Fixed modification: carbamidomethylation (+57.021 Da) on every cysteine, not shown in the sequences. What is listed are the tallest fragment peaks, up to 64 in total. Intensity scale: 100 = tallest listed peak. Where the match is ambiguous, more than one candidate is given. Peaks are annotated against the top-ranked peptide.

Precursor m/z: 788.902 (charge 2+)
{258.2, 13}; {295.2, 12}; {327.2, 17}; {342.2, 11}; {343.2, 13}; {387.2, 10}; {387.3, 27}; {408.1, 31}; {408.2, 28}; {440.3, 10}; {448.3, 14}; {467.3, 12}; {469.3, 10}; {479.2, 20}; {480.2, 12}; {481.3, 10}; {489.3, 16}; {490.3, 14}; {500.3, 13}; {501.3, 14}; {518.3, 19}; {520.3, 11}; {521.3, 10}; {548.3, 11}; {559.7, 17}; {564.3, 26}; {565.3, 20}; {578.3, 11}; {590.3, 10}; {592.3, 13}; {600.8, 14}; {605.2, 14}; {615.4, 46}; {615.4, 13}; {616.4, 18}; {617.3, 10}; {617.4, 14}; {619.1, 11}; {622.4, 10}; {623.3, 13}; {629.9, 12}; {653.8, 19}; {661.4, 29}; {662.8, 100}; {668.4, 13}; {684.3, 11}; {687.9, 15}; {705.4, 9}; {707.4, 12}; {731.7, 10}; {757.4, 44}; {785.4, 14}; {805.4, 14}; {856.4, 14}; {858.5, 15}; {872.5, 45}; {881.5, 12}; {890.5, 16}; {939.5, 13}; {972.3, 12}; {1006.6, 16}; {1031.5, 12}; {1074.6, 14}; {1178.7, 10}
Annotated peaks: 615.4 y5; 872.5 y8; 408.1 b3; 564.3 a5; 479.2 b4; 518.3 y4; 785.4 y7; 501.3 y4-NH3; 500.3 y4-H2O; 592.3 b5; 705.4 b6
Rank 1: M[Oxidation]EMALLSGIPEEIK [75%] / MEM[Oxidation]ALLSGIPEEIK [25%]
Positional isomers that this scan does not fully resolve.
Protein match: Chromatin structure-remodeling complex subunit RSC9 (RSC9, Q03124); Position in protein: 85-98; Species: Saccharomyces cerevisiae

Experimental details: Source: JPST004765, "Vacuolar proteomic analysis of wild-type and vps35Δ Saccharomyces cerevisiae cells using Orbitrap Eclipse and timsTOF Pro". Biological source: Saccharomyces cerevisiae. Label-free proteomics of vacuoles isolated from wild-type and vps35Δ (retromer-deficient) Saccharomyces cerevisiae BY4741 cells harvested at stationary phase. The aim is to identify retromer cargoes that accumulate on vacuoles when retromer fails and that promote vacuolar membrane curvature linked to lipid droplet degradation. Experimental condition: strain: BY4741; material: isolated vacuoles; genotype: vps35 deletion; time: stationary phase. The enzyme used for digestion was trypsin. The fragment scans are low resolution (about ±0.5 m/z).